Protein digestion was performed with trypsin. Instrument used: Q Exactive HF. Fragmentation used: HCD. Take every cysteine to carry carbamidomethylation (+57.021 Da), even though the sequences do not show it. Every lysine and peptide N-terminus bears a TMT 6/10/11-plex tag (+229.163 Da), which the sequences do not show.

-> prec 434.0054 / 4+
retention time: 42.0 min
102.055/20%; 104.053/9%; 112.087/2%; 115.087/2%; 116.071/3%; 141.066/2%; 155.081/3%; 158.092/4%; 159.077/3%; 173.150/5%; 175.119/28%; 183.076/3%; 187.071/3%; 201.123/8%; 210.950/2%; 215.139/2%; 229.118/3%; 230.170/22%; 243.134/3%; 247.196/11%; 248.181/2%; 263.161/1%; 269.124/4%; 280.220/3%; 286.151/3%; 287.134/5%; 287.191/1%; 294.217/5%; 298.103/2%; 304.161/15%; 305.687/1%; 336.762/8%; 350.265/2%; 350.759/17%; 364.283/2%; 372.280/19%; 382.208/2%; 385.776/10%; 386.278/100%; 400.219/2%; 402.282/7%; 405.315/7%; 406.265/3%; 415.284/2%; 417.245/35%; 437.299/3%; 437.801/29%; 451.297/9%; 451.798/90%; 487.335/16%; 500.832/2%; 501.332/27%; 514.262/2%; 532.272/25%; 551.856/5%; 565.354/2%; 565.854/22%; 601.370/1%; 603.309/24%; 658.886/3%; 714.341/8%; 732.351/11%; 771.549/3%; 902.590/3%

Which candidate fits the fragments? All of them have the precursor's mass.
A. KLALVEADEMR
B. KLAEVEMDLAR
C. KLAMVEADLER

Answer: C, KLAMVEADLER.

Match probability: 0.99
Assignments: 175.119 y1, 304.161 y2, 417.245 y3, 532.272 y4, 603.309 y5, 732.351 y6, 294.217 b1(2+), 350.759 b2(2+), 771.549 b3, 386.278 b3(2+), 902.590 b4, 451.798 b4(2+), 501.332 b5(2+), 565.854 b6(2+), 601.370 b7(2+), 658.886 b8(2+), 158.092 y1-17, 286.151 y2-18, 287.134 y2-17, 400.219 y3-17, 514.262 y4-18, 714.341 y6-18, 159.077 int AD-28, 187.071 int AD, 201.123 int VE-28, 215.139 int LE-28, 229.118 int VE, 243.134 int LE, 102.055 immonium E, 104.053 immonium M, 112.087 immonium R-17, 230.170 intact tag